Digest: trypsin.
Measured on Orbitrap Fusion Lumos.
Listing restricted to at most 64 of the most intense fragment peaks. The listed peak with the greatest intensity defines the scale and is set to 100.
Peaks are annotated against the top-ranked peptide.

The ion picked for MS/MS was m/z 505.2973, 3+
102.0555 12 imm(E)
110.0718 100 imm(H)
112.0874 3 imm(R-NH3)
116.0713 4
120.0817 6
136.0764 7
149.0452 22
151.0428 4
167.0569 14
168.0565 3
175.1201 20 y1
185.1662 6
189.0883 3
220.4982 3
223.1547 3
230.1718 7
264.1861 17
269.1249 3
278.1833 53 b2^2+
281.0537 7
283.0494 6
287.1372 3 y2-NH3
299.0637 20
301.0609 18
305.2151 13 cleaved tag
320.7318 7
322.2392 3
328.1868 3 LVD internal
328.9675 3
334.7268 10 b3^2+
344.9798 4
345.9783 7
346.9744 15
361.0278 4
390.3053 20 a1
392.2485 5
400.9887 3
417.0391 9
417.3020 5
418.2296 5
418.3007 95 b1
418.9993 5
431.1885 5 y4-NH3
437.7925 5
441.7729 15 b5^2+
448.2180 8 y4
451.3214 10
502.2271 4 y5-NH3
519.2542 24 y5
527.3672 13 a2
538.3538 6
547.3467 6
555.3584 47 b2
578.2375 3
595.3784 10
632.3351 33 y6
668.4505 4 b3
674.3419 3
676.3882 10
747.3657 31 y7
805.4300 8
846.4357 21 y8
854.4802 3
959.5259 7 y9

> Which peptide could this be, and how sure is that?
(+304.21)-LHLVDLAGSER
How sure: very likely, 90%
Alternative assignments: (+304.21)-IHLVDLAGSER, long shot, 5%

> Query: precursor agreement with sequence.
Against the calculated m/z of 505.2934, the error is +7.6 ppm.

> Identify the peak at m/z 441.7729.
It is b5^2+ at m/z 441.7729: the first 5 residues (LHLVD), charge 2+.

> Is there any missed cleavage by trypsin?
No missed cleavages.